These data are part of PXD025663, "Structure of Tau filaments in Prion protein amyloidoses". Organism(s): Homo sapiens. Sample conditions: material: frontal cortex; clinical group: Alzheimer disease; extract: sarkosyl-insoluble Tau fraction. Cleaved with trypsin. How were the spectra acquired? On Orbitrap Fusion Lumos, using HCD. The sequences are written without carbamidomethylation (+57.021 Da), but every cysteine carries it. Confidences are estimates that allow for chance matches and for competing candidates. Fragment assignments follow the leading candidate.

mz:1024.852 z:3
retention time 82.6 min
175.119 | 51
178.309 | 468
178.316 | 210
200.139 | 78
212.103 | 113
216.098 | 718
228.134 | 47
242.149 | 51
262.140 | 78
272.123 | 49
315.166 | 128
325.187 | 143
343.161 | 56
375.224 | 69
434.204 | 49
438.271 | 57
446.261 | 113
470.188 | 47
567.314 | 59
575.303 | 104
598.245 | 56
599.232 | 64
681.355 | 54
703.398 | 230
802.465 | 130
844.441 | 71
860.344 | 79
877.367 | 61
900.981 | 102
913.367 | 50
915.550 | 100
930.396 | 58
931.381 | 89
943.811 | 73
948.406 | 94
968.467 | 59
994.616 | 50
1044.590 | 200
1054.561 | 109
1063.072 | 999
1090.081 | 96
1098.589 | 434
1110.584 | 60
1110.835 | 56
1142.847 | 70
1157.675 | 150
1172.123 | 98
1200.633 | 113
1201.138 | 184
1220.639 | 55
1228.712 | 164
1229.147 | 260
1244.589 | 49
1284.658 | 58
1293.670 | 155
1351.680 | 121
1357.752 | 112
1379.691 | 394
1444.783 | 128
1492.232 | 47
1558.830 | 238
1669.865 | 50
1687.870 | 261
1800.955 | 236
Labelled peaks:
* 200.139 = internal-NI-CO
* 212.103 = internal-PN
* 216.098 = b(2)
* 228.134 = internal-NI
* 262.140 = y(2)
* 272.123 = internal-VGD
* 315.166 = b(3)
* 325.187 = internal-PNI
* 375.224 = y(3)
* 438.271 = internal-PNIL
* 446.261 = y(4)
* 470.188 = b(5)-NH3
* 567.314 = internal-PNILE
* 575.303 = y(5)
* 598.245 = b(6)-H2O
* 599.232 = b(6)-NH3
* 681.355 = internal-PNILEN
* 703.398 = y(6)
* 802.465 = y(7)
* 844.441 = y(15)^2
* 860.344 = b(9)-NH3
* 877.367 = b(9)
* 900.981 = y(16)^2
* 915.550 = y(8)
* 930.396 = b(10)-H2O
* 931.381 = b(10)-NH3
* 948.406 = b(10)
* 1044.590 = y(9)
* 1054.561 = y(19)-NH3^2
* 1063.072 = y(19)^2
* 1090.081 = y(20)-NH3^2
* 1098.589 = y(20)^2
* 1157.675 = y(10)
* 1172.123 = y(21)^2
* 1200.633 = y(22)^2
* 1201.138 = y(22)^2 M+1
* 1220.639 = y(23)-NH3^2
* 1228.712 = y(11)
* 1229.147 = y(23)^2
* 1284.658 = y(24)-H2O^2
* 1293.670 = y(24)^2
* 1357.752 = y(12)
* 1379.691 = y(26)^2
* 1444.783 = y(13)
* 1558.830 = y(14)
* 1669.865 = y(15)-H2O
* 1687.870 = y(15)
* 1800.955 = y(16)
Leading candidate: TNVGDEGGFAPNILENSEALELVKEAIDK
ID confidence: 99%
Theoretical neutral mass: 3071.5299 Da
Share of listed intensity explained: 83%
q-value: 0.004
From protein: Gamma-enolase (ENO2, P09104)
Location: 205-233
Organism: Homo sapiens
Observed mass: 3071.534 Da
Cleavage: one end was not made by the enzyme